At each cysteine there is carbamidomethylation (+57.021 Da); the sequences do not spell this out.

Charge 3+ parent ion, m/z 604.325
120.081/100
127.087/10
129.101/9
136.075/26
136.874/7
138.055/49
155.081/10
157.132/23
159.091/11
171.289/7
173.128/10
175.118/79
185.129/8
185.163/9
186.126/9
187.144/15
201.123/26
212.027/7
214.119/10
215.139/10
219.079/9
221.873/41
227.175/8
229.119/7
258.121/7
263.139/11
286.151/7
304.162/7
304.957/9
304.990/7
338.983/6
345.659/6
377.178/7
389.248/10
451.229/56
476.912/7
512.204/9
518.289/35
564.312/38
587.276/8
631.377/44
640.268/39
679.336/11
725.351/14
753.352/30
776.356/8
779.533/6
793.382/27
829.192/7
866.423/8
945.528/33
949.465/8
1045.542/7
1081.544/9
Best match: [Gln->pyro-Glu]-QRDEQLLTNVLETLR
Conf.: very strong, 99%
Modified residues: cyclisation to pyroglutamate on the N-terminus
Chemical formula: C77H131N23O27
Calculated mass: 1809.9585 Da
Bonds covered: 9 of 14
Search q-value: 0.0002
Order taken from the database: Q1-E4, T8-N9, T13-L14
Assigned peaks:
y_1+: 175.118
y_3-H2O++: 186.126
b_6++: 377.178
y_3+: 389.248
b_4+: 512.204
y_4+: 518.289
y_5+: 631.377
b_5+: 640.268
a_6+: 725.351
b_6+: 753.352
b_7+: 866.423
y_8+: 945.528
b_8-H2O+: 949.465
b_9+: 1081.544

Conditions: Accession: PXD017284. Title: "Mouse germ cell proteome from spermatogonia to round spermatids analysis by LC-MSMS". Material from Mus musculus was analysed. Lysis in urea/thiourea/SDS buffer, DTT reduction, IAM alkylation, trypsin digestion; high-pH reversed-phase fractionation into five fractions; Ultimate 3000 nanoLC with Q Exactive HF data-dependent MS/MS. Recorded for this sample: material: male germ cells; fraction: fraction 3. Digestion protease: trypsin. Mass spectrometer: Q Exactive HF. Fragmentation method: HCD.